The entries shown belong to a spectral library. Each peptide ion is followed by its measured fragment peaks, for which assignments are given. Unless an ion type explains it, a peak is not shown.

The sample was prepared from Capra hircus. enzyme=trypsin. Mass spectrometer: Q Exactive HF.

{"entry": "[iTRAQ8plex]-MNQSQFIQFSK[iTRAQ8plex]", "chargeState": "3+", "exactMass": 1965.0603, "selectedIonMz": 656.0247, "masses": [101.071, 305.210, 436.248, 451.316, 538.347, 550.292, 685.417, 765.385, 893.439, 1040.513], "heights": [79, 71, 57, 100, 78, 25, 26, 41, 81, 28], "ann": ["Q immonium", "cleaved tag", "b1", "y1", "y2", "b2", "y3", "b4", "b5", "b6"]}
ID confidence: 99%

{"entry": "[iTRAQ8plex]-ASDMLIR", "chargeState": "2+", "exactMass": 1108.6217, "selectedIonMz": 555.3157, "masses": [104.053, 112.087, 158.092, 175.119, 199.180, 217.137, 227.175, 245.132, 271.177, 288.203, 334.106, 376.245, 384.261, 401.287, 447.191, 463.277, 515.303, 532.328, 578.304, 647.354, 681.350, 709.345, 734.387, 794.433, 822.428], "heights": [26, 9, 17, 100, 8, 6, 5, 10, 25, 11, 9, 25, 8, 11, 6, 6, 4, 94, 89, 10, 11, 55, 23, 9, 23], "ann": ["M immonium", "R-17 immonium", "y1-17", "y1", "internal LI-28", "internal ML-28", "internal LI", "internal ML", "y2-17", "y2", "internal SDM", "b1", "y3-17", "y3", "internal SDML", "b2", "y4-17", "y4", "b3", "y5", "a4", "b4", "y6", "a5", "b5"]}
ID confidence: 99%

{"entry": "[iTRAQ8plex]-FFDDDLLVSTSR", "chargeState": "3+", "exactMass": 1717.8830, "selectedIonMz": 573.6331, "masses": [158.093, 175.119, 231.062, 245.126, 305.209, 450.231, 452.276, 549.296, 662.383, 714.375, 829.391, 944.434], "heights": [17, 31, 18, 20, 16, 61, 100, 77, 27, 17, 12, 58], "ann": ["y1-17", "y1", "internal DD", "y2-17", "cleaved tag", "y4", "b1", "y5", "y6", "b3", "b4", "b5"]}
ID confidence: 99%

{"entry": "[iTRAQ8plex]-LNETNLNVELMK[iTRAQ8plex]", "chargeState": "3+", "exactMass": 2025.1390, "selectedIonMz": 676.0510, "masses": [102.055, 186.124, 201.125, 214.119, 216.098, 228.134, 229.119, 305.210, 390.297, 418.293, 451.315, 532.338, 582.354, 633.376, 661.381, 695.446, 744.419, 762.432, 824.479, 859.446, 876.471, 989.558, 1086.568, 1103.605], "heights": [26, 16, 11, 11, 8, 13, 12, 33, 13, 60, 100, 45, 62, 12, 48, 34, 22, 22, 19, 7, 94, 26, 11, 33], "ann": ["E immonium", "internal NV-28", "internal VE-28", "internal NV", "internal TN", "internal NL", "internal VE", "cleaved tag", "a1", "b1", "y1", "b2", "y2", "a3", "b3", "y3", "b4-18", "b4", "y4", "b5-17", "b5", "b6", "b7-17", "b7"]}
ID confidence: 99%

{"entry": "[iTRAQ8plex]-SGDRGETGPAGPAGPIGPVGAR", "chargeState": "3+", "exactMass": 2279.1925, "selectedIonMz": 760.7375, "masses": [112.087, 127.087, 141.103, 155.082, 158.093, 169.097, 175.119, 226.119, 254.151, 286.151, 303.178, 383.732, 392.241, 453.733, 482.272, 499.300, 532.766, 539.294, 556.321, 564.286, 581.293, 616.810, 645.321, 669.406, 693.849, 729.367, 757.877, 766.458, 806.451, 823.480, 858.960, 889.427, 894.516, 944.984, 991.570, 1036.528, 1047.501, 1048.590, 1064.524, 1119.629, 1204.621, 1216.676, 1232.615, 1261.642, 1273.701, 1289.638, 1374.753, 1514.749, 1560.803], "heights": [12, 39, 22, 53, 15, 13, 52, 27, 10, 17, 15, 10, 11, 12, 13, 32, 41, 23, 88, 19, 36, 44, 95, 25, 17, 31, 57, 71, 13, 100, 28, 11, 60, 11, 58, 10, 17, 59, 27, 27, 29, 21, 13, 15, 20, 34, 14, 10, 11], "ann": ["R-17 immonium", "internal GP-28", "internal PA-28", "internal GP", "y1-17", "internal PA", "y1", "internal GPA", "internal GPV", "y3-17", "y3", "y8^2", "b1", "b6^2", "y5-17", "y5", "b8^2", "y6-17", "y6", "b3", "b9^2", "b10^2", "b11^2", "y7", "b12^2", "b13^2", "b14^2", "y8", "y9-17", "y9", "y19^2", "b6-17", "y10", "y21^2", "y11", "a8", "b8-17", "y12", "b8", "y13", "a10", "y14", "b10", "a11", "y15", "b11", "y16", "b14", "y18"]}
ID confidence: 99%

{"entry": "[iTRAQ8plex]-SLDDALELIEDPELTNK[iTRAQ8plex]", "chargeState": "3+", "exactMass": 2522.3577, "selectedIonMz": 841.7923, "masses": [102.055, 185.093, 199.108, 199.181, 213.087, 215.140, 227.103, 227.176, 305.210, 392.241, 451.314, 503.297, 505.326, 565.358, 620.353, 666.408, 735.378, 778.424, 779.493, 806.416, 891.510, 908.527, 919.500, 1005.587, 1020.551, 1048.544, 1120.604, 1161.629], "heights": [34, 7, 22, 10, 8, 13, 41, 6, 15, 13, 33, 6, 9, 26, 20, 32, 56, 6, 16, 100, 9, 6, 48, 31, 7, 95, 6, 27], "ann": ["E immonium", "internal DP-28", "internal PE-28", "internal LI-28", "internal DP", "internal LT", "internal PE", "internal LI", "cleaved tag", "b1", "y1", "y6^2", "b2", "y2", "b3", "y3", "b4", "a5", "y4", "b5", "y5-17", "y5", "b6", "y6", "a7", "b7", "y7", "b8"]}
ID confidence: 99%